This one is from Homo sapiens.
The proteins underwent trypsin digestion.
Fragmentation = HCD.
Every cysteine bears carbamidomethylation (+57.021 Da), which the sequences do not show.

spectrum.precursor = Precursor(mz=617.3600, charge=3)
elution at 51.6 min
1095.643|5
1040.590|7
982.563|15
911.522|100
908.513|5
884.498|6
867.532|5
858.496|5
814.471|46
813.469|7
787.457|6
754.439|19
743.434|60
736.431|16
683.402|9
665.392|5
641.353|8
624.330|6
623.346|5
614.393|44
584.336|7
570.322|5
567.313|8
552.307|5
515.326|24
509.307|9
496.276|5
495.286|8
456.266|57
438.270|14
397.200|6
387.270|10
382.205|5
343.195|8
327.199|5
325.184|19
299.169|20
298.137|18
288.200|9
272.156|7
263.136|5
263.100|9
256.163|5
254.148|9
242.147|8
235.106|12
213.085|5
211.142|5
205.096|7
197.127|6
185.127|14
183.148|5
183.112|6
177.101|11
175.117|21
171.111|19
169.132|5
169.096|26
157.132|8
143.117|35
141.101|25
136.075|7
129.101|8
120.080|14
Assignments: 175.12 = y1+ +R, 288.20 = y2+ +L, 387.27 = y3+ +V, 515.33 = y4+ +Q, 614.39 = y5+ +V, 743.43 = y6+ +E, 814.47 = y7+ +A, 911.52 = y8+ +P, 456.27 = y8++, 982.56 = y9+ +A, 1095.64 = y10+ +L, 171.11 = b2+ +GL, 299.17 = b3+ +Q, 570.32 = b6+ +LSA, 683.40 = b7+ +L, 754.44 = b8+ +A, 552.31 = b6-H2O+, 665.39 = b7-H2O+, 736.43 = b8-H2O+, 143.12 = a2+, 141.10 = internal-AP-CO, 157.13 = internal-AL-CO, 169.10 = internal-AP, 185.13 = internal-AL, 242.15 = internal-LQ, 254.15 = internal-LSA-H2O, 256.16 = internal-ALA, 272.16 = internal-LSA, 298.14 = internal-PAE, 327.20 = internal-VQV, 343.20 = internal-SALA, 624.33 = internal-PAEVQV
Call: GLQLSALALAPAEVQVLR as its M+1 isotope, probability 90%
Modified residues: none
Formula: C83H145N23O24
Monoisotopic mass: 1848.0833 Da
Matched intensity: 74%
Bond coverage: 14 of 17
Source protein: Metal transporter CNNM3 (CNNM3, Q8NE01)